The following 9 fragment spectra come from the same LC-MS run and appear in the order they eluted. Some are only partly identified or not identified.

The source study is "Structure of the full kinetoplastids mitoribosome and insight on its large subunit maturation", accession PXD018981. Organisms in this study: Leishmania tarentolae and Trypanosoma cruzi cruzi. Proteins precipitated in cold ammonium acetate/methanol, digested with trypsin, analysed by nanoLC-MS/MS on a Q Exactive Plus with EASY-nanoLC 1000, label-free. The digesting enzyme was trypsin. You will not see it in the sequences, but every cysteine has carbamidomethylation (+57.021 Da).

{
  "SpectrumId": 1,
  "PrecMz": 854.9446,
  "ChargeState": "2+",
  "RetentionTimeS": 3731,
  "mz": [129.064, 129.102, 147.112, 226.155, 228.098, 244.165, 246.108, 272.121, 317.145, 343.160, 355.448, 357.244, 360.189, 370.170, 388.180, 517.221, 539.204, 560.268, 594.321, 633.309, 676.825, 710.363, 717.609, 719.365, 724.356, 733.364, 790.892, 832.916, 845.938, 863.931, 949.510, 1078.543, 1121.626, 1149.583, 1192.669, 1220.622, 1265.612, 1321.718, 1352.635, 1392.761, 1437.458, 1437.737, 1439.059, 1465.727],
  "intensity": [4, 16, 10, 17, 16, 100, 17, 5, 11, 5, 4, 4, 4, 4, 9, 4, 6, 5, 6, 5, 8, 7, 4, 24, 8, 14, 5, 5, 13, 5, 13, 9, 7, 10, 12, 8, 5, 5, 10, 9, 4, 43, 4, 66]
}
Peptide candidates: no confident match

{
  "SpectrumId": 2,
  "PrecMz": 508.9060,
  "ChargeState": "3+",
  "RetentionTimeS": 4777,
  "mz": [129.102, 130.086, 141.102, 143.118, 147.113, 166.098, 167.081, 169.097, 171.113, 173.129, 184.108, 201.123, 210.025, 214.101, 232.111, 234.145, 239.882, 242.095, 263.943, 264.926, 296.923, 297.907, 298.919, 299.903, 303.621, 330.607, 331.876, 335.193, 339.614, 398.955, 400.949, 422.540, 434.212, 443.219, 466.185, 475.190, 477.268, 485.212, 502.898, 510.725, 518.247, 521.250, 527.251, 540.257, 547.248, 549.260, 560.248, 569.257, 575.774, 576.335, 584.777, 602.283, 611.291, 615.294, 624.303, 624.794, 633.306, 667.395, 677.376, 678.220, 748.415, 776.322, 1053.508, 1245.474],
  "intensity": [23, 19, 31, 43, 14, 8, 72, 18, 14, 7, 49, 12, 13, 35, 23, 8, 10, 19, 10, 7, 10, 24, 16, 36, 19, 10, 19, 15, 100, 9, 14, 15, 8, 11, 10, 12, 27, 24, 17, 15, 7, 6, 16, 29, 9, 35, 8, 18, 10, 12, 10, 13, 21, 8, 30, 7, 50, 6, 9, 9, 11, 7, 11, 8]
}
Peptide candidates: {"QMPAPDVATVAATSK plus a calcium ion in place of two protons (+37.947 Da), site not determined": "90%"}
Marked peaks:
129.102 y1-H2O
130.086 y1-NH3
147.113 y1
232.111 a2
234.145 y2
242.095 b2-H2O
335.193 y3
422.540 y13+++
477.268 y5
502.898 prec-H2O+++
540.257 y11-H2O++
549.260 y11++
575.774 y12-H2O++
576.335 y6
584.777 y12++
624.303 y13-H2O++
624.794 y13-NH3++
633.306 y13++
677.376 y7
678.220 b6
748.415 y8

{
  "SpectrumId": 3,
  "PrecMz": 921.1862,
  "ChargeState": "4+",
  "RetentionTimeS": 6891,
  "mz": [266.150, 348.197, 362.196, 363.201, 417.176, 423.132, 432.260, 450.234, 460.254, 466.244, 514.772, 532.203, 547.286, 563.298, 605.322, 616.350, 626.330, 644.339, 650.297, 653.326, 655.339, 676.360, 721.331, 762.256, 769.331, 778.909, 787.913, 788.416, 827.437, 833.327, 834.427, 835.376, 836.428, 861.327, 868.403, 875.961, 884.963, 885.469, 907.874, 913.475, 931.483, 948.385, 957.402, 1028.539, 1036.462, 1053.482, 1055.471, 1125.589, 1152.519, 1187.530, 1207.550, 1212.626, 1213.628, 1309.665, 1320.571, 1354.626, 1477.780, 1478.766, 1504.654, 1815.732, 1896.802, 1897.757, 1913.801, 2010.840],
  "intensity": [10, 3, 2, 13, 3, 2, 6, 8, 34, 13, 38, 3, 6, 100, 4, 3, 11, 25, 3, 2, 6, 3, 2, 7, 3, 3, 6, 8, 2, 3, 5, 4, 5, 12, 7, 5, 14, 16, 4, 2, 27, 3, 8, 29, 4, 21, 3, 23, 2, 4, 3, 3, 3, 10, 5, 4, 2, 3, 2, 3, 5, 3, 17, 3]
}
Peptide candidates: {"FAKCDFVGQPGFN(+0.98)DDDVPPPPAPSPPPSAASAAASAK": "90%"}
Calculated mass: 3680.7093 Da
Residues the ladder does not order: F1-F6, G8-Q9, P10-G11, N13-D16, P21-A22, S28-A29, S31-K37
Marked peaks:
266.150 internal PPA
363.201 internal PPPA
417.176 internal PGFN(+0.98)
423.132 internal CDF
450.234 internal PPAPS
460.254 internal PPPPA
466.244 y11++
514.772 y12++
532.203 internal PGFN(+0.98)D
547.286 internal PPPAPS
563.298 y13++
605.322 y7
655.339 y15++
676.360 y8
769.331 b6
778.909 y18-H2O++
787.913 y18++
788.416 y18++ M+1
827.437 y19-H2O++
834.427 y10
836.428 y19++
868.403 b7
875.961 y20-H2O++
884.963 y20++
885.469 y20++ M+1
907.874 b16++
913.475 y11-H2O
931.483 y11
948.385 b17-H2O++
957.402 b17++
1028.539 y12
1036.462 b9-NH3
1053.482 b9
1125.589 y13
1207.550 b11
1212.626 y14
1213.628 y14 M+1
1309.665 y15
1354.626 b12
1477.780 y17
1913.801 b17
2010.840 b18

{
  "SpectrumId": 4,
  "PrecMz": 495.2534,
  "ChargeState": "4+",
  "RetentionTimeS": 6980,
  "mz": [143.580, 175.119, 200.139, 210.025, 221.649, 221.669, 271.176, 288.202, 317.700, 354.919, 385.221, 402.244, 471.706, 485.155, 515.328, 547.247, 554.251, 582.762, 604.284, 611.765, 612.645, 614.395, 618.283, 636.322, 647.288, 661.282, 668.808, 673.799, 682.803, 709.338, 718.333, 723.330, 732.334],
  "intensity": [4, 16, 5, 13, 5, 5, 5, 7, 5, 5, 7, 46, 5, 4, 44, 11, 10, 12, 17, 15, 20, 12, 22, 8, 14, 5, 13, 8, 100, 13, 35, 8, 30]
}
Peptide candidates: {"AADQLAKEGIEAEVINLR with a calcium ion in place of two protons (+37.947 Da); the site is not settled": "90%"}
Marked peaks:
175.119 y1
200.139 internal AK
271.176 y2-NH3
288.202 y2
385.221 y3-NH3
402.244 y3
515.328 y4
582.762 b11++
612.645 y16+++
614.395 y5
618.283 b12++
636.322 y17+++
673.799 b13-H2O++
682.803 b13++
723.330 b14-H2O++
732.334 b14++

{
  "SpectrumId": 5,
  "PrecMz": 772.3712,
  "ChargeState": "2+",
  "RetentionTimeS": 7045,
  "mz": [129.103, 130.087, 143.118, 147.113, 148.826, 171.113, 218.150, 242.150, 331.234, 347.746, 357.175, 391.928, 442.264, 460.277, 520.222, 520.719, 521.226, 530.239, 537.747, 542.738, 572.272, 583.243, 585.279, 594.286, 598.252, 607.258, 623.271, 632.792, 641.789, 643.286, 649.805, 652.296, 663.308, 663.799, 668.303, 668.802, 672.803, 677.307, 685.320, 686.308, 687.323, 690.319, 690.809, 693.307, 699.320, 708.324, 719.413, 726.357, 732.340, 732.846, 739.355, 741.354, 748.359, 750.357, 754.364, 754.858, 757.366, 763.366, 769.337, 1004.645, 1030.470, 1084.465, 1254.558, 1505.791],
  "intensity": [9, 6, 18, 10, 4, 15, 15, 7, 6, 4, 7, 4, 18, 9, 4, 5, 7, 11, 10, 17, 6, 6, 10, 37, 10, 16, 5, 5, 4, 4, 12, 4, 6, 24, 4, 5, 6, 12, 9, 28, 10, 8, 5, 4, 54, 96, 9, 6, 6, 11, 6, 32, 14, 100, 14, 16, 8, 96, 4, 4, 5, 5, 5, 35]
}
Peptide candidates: {"GLADISTEMKELAK, carrying a calcium ion in place of two protons (+37.947 Da) at an undetermined site": "90%"}
Marked peaks:
129.103 y1-H2O
130.087 y1-NH3
143.118 a2
147.113 y1
171.113 b2
218.150 y2
242.150 b3
331.234 y3
357.175 b4
442.264 y4-H2O
460.277 y4
537.747 y9++
542.738 b10++
585.279 y10-H2O++
594.286 y10++
598.252 b11-H2O++
607.258 b11++
643.286 y11-NH3++
663.799 b12++
687.323 y12++
690.319 b13-H2O++
690.809 b13-NH3++
699.320 b13++
719.413 y6
763.366 prec-H2O++
1084.465 b10

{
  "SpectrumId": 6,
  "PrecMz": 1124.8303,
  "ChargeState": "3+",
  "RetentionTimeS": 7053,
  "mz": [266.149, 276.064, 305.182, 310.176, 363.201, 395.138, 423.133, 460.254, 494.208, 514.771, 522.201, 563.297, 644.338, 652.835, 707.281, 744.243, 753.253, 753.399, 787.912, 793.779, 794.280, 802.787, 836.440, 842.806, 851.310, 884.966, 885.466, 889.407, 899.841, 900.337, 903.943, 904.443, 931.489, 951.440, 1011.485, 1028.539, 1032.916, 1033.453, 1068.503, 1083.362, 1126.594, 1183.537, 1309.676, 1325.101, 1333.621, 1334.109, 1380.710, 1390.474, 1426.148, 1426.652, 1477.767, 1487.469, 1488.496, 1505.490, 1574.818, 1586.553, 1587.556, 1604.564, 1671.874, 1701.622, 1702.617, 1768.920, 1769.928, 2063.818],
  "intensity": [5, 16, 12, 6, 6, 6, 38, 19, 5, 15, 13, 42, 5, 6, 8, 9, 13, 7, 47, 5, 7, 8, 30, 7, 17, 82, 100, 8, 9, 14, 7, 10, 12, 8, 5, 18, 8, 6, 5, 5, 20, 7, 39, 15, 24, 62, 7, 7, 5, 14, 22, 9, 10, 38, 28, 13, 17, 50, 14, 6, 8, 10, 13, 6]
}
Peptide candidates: {"CDFVGQPGFNDDDVPPPPAPSPPPSAASAAASAK, carrying a calcium ion in place of two protons (+37.947 Da) at an undetermined site": "90%"}
Marked peaks:
266.149 internal PPA
276.064 b2
305.182 y3
363.201 internal PPPA
395.138 a3
423.133 b3
460.254 internal PPPPA
494.208 a4
514.771 y12++
522.201 b4
563.297 y13++
707.281 b6
787.912 y18++
836.440 y19++
884.966 y20++
885.466 y20++ M+1
931.489 y11
1028.539 y12
1068.503 y23++
1309.676 y15
1325.101 y28-NH3++
1333.621 y28++
1380.710 y16
1390.474 b12
1426.148 y30++
1426.652 y30++ M+1
1477.767 y17
1505.490 b13
1574.818 y18
1586.553 b14-H2O
1587.556 b14-H2O M+1
1604.564 b14
1671.874 y19
1701.622 b15
1702.617 b15 M+1
1768.920 y20
1769.928 y20 M+1
2063.818 b19

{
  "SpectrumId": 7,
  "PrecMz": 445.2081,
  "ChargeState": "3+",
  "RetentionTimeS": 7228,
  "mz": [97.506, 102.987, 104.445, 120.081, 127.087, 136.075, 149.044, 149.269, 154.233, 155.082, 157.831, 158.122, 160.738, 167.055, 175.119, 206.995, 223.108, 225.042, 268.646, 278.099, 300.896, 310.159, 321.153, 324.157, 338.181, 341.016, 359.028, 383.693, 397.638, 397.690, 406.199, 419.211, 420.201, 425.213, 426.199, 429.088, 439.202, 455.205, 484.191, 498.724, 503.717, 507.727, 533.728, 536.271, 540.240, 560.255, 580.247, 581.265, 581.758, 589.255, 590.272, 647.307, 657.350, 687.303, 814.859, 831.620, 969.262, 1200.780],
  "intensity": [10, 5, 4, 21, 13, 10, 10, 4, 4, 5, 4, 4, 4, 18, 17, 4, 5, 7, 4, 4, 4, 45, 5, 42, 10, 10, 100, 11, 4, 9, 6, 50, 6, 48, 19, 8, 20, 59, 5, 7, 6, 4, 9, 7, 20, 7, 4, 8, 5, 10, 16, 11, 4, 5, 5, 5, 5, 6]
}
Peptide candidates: {"GPIVLEFDSYR with a calcium ion in place of two protons (+37.947 Da) (unlocalised)": "90%"}
Marked peaks:
120.081 immonium F
127.087 a2
136.075 immonium Y
155.082 b2
175.119 y1
321.153 y2-NH3
338.181 y2
425.213 y3
426.199 y10+++
439.202 prec-H2O+++
484.191 y7++
533.728 y8++
540.240 y4
581.265 y9-H2O++
581.758 y9-NH3++
590.272 y9++
647.307 b6
687.303 y5

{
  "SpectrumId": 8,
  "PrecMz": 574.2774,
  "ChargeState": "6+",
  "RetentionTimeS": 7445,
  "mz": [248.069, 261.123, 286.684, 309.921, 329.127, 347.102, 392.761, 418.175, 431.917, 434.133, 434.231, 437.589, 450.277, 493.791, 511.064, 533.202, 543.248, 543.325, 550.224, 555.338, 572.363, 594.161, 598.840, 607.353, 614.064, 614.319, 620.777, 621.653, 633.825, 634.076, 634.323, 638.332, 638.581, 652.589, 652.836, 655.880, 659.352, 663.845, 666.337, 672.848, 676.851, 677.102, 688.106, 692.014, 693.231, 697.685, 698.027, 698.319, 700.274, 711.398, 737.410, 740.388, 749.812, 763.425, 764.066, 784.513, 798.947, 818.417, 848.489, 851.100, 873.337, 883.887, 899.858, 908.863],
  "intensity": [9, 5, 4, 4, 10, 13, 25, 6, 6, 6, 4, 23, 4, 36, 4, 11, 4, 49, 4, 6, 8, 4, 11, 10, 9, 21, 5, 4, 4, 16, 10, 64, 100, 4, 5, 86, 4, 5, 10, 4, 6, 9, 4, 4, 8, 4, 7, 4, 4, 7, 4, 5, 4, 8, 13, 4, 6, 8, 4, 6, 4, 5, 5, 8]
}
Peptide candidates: not identified

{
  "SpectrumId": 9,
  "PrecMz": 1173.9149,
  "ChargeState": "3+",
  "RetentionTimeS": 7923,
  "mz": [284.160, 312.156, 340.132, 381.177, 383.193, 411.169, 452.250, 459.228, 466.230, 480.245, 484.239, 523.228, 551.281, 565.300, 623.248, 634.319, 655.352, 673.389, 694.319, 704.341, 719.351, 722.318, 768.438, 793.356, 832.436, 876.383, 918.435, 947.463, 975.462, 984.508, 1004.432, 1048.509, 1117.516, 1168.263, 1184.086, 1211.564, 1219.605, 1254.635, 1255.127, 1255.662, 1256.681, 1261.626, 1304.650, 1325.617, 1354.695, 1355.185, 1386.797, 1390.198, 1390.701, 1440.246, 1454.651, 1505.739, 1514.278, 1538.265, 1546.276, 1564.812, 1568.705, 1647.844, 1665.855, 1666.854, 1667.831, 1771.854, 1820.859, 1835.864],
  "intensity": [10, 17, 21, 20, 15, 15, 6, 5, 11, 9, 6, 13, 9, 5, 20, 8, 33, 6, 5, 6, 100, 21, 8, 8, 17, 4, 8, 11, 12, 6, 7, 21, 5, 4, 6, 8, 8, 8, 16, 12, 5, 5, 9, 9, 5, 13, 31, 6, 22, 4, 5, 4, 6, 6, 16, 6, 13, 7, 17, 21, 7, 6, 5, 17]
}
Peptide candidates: {"QMPAPDVATVAATSKLTPAVNENYTDIPVSNM(+15.99)R selected as M+2": "60%", "Q(+0.98)MPAPDVATVAATSKLTPAVNENYTDIPVSNM(+15.99)R selected as M+1": "15%", "QMPAPDVATVAATSKLTPAVN(+0.98)ENYTDIPVSNM(+15.99)R selected as M+1": "15%"}
The 1 Da shift has two readings: isotope or deamidation.
Marked peaks (top candidate):
284.160 internal PVS
312.156 internal PDV
340.132 b3-NH3
381.177 internal PAPD
383.193 internal APDV
411.169 b4-NH3
459.228 y4-CH4SO
480.245 internal PAPDV
484.239 internal PDVAT
523.228 y4
551.281 internal PAPDVA
623.248 b6-NH3
655.352 y6-CH4SO
719.351 y6
722.318 b7-NH3
768.438 y7-CH4SO
793.356 b8-NH3
832.436 y7
918.435 y16++
947.463 y8
984.508 y9-CH4SO
1048.509 y9
1211.564 y10
1254.635 y23++
1255.127 y23++ M+1
1261.626 y11-CH4SO
1325.617 y11
1354.695 y25++
1355.185 y25++ M+1
1390.198 y26++
1390.701 y26++ M+1
1454.651 y12
1564.812 b16-NH3
1568.705 y13
1665.855 b17-NH3
1666.854 b17-NH3 M+1
1771.854 y16-CH4SO
1835.864 y16